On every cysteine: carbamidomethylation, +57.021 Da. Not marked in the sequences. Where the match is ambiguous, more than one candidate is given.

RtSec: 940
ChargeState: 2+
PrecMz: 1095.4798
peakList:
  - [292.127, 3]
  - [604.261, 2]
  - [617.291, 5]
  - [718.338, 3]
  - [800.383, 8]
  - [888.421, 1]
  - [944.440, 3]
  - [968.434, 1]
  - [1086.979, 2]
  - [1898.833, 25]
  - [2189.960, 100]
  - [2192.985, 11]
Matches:
* YQPDLTSYDYGSPVDEQGR	90%
Chemical formula: C95H136N24O36 | Monoisotopic mass: 2188.9549 Da | Precursor mass error: -4.5 ppm | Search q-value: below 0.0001 | Taxon: Akkermansia muciniphila | Residues whose order the peaks leave open: Y1-Q2, P3-L5, S7-Y8, D9-Y10, G11-S12, P13-V14, D15-R19
What each peak is:
| m/z | ion |
|---|---|
| 2189.960 | precursor |
| 1898.833 | y17 |
| 800.383 | y7 |
| 617.291 | b5 |
| 718.338 | b6 |
| 292.127 | b2 |
| 944.440 | y9 |
| 604.261 | y5 |
| 968.434 | b8 |

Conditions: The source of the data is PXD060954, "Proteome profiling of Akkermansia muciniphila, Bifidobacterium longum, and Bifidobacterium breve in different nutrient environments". Organism: Akkermansia muciniphila ATCC BAA-835. Sample conditions: strain: ATCC BAA-835; treatment: monoculture; medium: BHI base medium; material: cell pellet; time: 24 h. The proteins had been digested by trypsin. The measurements were made on timsTOF Pro.